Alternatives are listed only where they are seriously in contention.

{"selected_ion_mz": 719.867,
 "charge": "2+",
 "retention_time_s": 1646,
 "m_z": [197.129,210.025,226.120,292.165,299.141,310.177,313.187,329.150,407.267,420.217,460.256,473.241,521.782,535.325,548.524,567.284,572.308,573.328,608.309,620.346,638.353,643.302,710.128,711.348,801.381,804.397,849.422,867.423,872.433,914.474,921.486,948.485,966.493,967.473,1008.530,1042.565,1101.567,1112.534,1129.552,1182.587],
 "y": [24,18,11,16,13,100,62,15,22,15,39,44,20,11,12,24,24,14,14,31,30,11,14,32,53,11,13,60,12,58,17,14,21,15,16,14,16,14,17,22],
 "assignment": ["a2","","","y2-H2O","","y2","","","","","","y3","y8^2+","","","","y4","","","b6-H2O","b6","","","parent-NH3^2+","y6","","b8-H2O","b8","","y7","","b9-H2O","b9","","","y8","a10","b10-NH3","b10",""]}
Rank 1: (-17.03)-QIGDKLNDVYYK
Assignment confidence: 99%
Chemical formula: C66H99N15O21; Matched intensity: 61%; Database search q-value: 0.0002; Measured neutral mass: 1437.719 Da

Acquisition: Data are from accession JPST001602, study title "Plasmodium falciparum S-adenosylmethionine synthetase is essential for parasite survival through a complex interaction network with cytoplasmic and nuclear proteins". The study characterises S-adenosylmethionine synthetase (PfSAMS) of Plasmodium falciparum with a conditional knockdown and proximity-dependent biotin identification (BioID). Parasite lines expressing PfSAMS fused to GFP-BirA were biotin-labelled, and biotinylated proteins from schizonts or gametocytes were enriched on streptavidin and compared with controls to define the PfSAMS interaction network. Biotin labelling (50 µM); streptavidin bead enrichment; SP3 tryptic digestion; nanoLC on HSS-T3 C18 with a 40-min gradient; Orbitrap Exploris 480 positive-mode DDA Top10; label-free quantification in MaxQuant; three technical replicates. Conditions of this sample: organism: Plasmodium falciparum; strain: NF54; extract: streptavidin pull-down of biotinylated proteins; method: nanoLC-MS/MS Orbitrap Exploris 480 DDA positive mode. Protein digestion was performed with trypsin. Note that fragmentation was by HCD.